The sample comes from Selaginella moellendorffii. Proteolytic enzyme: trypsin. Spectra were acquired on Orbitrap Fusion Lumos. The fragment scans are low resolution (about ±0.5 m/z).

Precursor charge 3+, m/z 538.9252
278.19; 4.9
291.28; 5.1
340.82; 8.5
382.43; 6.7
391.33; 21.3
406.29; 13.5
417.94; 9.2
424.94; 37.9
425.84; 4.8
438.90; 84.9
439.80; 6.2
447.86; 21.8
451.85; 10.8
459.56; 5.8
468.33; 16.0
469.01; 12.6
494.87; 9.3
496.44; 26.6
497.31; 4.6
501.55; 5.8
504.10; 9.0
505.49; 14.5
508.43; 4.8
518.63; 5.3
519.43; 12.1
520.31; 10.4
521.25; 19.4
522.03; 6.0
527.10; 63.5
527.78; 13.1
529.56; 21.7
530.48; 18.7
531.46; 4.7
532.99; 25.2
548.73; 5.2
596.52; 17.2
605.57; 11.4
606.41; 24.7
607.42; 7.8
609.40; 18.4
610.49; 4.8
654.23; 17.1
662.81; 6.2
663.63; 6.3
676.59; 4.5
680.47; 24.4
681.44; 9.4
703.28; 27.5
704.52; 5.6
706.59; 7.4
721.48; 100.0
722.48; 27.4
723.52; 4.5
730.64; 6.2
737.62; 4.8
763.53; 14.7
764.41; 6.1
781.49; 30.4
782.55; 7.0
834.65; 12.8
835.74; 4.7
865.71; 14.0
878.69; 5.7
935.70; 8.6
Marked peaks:
* 291.28 = y3
* 340.82 = b6^2+
* 391.33 = b7^2+
* 406.29 = y4
* 417.94 = y8^2+
* 438.90 = b8-H2O^2+
* 447.86 = b8^2+
* 468.33 = y9^2+ or a4
* 496.44 = b9-H2O^2+ or b4
* 504.10 = y10^2+
* 505.49 = b9^2+
* 519.43 = y5
* 596.52 = b11-H2O^2+
* 605.57 = b11^2+
* 606.41 = y6
* 607.42 = y6 M+1
* 609.40 = b5
* 610.49 = b5 M+1
* 680.47 = b6
* 681.44 = b6 M+1
* 706.59 = b13^2+
* 721.48 = y7
* 722.48 = y7 M+1
* 781.49 = b7
* 782.55 = b7 M+1
* 834.65 = y8
* 835.74 = y8 M+1
* 935.70 = y9
Rank 1: HNDELATLDSLDSGK 0.99
PTMs: none
Precursor error: +0.3 ppm
Backbone bonds with an ion: 9 of 14
Order not shown by the fragments: H1-L5, G14-K15